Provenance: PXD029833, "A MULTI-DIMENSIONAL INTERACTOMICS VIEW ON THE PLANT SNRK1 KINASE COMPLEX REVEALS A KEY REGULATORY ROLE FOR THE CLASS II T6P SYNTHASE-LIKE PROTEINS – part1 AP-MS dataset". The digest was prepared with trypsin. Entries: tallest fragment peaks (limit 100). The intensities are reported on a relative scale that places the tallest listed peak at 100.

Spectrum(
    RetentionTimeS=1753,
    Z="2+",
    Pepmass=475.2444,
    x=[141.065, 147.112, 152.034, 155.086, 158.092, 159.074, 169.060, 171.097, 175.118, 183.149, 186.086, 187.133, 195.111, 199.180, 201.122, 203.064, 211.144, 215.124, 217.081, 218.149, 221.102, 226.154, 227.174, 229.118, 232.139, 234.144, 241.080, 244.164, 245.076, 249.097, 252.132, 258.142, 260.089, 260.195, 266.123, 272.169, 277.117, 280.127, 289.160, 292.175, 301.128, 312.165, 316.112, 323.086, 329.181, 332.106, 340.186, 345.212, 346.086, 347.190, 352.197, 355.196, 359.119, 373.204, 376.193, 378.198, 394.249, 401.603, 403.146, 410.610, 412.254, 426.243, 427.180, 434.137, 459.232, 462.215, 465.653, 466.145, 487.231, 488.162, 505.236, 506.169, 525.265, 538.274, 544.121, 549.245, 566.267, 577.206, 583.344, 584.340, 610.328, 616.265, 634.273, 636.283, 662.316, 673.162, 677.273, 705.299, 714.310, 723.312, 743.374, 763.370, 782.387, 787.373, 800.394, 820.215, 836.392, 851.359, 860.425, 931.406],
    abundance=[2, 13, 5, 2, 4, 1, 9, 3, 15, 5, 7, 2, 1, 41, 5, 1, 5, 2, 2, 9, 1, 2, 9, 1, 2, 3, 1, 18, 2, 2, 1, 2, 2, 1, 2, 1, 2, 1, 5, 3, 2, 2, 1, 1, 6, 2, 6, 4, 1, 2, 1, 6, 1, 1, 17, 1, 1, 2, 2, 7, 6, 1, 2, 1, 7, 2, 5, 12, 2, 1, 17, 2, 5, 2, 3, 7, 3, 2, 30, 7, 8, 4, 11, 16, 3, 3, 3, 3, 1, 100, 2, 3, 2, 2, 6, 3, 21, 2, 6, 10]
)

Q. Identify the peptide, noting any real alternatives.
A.
- LLSSSDEAK: secure

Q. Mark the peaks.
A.
mz,ion
723.312,y7
199.180,a2
836.392,y8
636.283,y6
147.112,y1
218.149,y2
227.174,b2
549.245,y5
329.181,y3-H2O
201.122,y2-NH3
705.299,y7-H2O
347.190,y3
332.106,internal SDE
266.123,y5-H2O 2+
217.081,internal DE-CO
245.076,internal DE
403.146,internal SDEA
462.215,y4
203.064,internal SD
316.112,internal DEA

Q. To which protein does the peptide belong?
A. Putative ankyrin (At2g03430, Q9ZQ79), residues 65 to 73.